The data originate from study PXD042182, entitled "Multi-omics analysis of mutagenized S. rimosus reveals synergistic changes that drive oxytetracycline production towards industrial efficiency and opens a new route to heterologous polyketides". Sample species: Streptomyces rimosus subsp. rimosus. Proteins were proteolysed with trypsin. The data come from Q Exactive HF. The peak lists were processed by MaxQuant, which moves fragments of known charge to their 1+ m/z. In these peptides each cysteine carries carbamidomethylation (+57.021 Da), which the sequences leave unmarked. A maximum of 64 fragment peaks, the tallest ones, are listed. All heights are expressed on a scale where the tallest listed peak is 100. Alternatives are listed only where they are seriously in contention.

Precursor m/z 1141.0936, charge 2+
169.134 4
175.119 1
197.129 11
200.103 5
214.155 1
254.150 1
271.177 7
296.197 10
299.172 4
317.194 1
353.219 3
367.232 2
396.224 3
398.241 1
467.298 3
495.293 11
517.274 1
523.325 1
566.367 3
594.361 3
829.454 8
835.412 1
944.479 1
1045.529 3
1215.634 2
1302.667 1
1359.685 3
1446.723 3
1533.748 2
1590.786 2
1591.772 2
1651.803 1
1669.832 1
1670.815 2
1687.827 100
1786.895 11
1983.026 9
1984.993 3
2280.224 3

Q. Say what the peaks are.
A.
175.119 → y1 +R
317.194 → y3 +AA
517.274 → y5 +AE
829.454 → y8 +AQL
944.479 → y9 +D
1045.529 → y10 +T
1215.634 → y12 +GL
1302.667 → y13 +S
1359.685 → y14 +G
1446.723 → y15 +S
1533.748 → y16 +S
1590.786 → y17 +G
1687.827 → y18 +P
1786.895 → y19 +V
1983.026 → y21 +PV
200.103 → b3 +AAG
299.172 → b4 +V
396.224 → b5 +P
495.293 → b6 +V
594.361 → b7 +V
1670.815 → y18-NH3
835.412 → y18-H2O^2+
271.177 → a4
467.298 → a6
566.367 → a7
169.134 → internal-VP-CO
197.129 → internal-VP
254.150 → internal-GVP
296.197 → internal-VPV
353.219 → internal-GVPV

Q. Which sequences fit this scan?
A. AAGVPVVPGSSGSGLTDAQLAEAAR (99%)

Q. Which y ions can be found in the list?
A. y1, y3, y5, y8, y9, y10, y12, y13, y14, y15, y16, y17, y18, y19 and y21.

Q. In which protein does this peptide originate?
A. biotin carboxylase (accA2, A0ABY3Z7D3), residues 131 to 155.

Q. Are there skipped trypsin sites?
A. There are none.